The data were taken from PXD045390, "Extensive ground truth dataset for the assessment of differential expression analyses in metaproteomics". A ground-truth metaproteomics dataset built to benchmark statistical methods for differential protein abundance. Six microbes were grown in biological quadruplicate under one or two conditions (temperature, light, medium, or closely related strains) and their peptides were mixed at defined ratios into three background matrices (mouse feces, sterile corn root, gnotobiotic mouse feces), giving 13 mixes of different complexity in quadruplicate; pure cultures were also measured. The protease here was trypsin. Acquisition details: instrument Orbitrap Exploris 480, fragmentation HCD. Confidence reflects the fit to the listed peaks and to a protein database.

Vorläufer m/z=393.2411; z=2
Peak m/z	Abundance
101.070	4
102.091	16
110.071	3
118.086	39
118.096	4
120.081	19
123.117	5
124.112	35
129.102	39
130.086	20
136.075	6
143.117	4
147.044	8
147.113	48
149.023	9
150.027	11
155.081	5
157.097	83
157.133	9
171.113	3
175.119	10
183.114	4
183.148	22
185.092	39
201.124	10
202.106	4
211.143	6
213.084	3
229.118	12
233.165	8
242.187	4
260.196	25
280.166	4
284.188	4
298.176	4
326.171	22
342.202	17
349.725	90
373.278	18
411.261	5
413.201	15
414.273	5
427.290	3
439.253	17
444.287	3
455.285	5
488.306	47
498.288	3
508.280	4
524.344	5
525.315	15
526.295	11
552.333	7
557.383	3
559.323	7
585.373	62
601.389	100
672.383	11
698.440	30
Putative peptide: SPLDILK
Confidence in the match: 95%
Modifications: none; Molecular formula: C36H64N8O11; Cleavages seen: 6 of 6; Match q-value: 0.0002; Observed mass: 784.468 Da; Order not fixed by the main ion series: none
Identified fragments:
129.102: y1-18
130.086: y1-17
147.113: y1
157.097: a2
183.148: int PL-28
185.092: b2
201.124: int LD-28
211.143: int PL
229.118: int LD
242.187: y2-18
260.196: y2
280.166: b3-18
298.176: b3
326.171: int PLD
342.202: int LDI
349.725: y6^2
373.278: y3
413.201: b4
439.253: int PLDI
455.285: int LDIL
488.306: y4
508.280: b5-18
601.389: y5
698.440: y6